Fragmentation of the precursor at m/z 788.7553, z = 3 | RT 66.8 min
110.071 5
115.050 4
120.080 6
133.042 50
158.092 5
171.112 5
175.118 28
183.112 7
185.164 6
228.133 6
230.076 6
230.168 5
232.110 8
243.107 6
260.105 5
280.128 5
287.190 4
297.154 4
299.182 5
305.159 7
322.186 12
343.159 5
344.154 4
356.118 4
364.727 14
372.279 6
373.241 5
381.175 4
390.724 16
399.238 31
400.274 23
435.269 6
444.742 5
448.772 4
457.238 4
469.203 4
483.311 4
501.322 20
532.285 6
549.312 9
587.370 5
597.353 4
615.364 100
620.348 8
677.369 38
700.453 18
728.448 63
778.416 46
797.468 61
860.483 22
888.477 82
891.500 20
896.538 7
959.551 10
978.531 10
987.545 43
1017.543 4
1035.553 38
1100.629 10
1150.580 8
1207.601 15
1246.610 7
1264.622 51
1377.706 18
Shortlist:
1. [+229.1629]-GITNLC[+57.0215]VIGGDGSLTGANLFR: 0.60
2. [+229.1629]-GITNLC[+57.0215]VIGGDGSLTGANIFR: 0.40
I/L variants: identical fragment masses.
Matched peaks, taking the likeliest candidate:
b4 615.364
b6 888.477
b5 728.448
y13 1264.622
immonium C(cam) 133.042
y7 778.416
b7 987.545
y10 1035.553
y6 677.369
y1 175.118
b2 400.274
a6 860.483
y8 891.500
b3 501.322
y14 1377.706
a5 700.453
y12 1207.601
y2 322.186
a7 959.551
b8 1100.629
y9 978.531
y4 549.312
y11 1150.580
y5 620.348
int(C[+57.0215]V-CO) 232.110
y13-H2O 1246.610
y2-NH3 305.159
immonium F 120.080
a2 372.279
int(NL) 228.133
y4-NH3 532.285
int(GGD) 230.076
y3 435.269
int(GAN) 243.107
y1-NH3 158.092
intact tag 230.168
int(IGGD) 343.159
int(IG) 171.112
a4 587.370
int(C[+57.0215]V) 260.105
b4-H2O 597.353
int(TGAN) 344.154
int(GG) 115.050
y10-H2O 1017.543
b1 287.190
b3-H2O 483.311

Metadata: Organism(s): Homo sapiens. Experimental condition: strain: A549; material: cells; time: 3 days after transfection; medium: DMEM with 10% fetal calf serum; mixed conditions: siControl and siKMT9alpha knock-down, 4 replicates each. The sample was digested using trypsin. The instrument in this experiment was Q Exactive; ions were fragmented by HCD.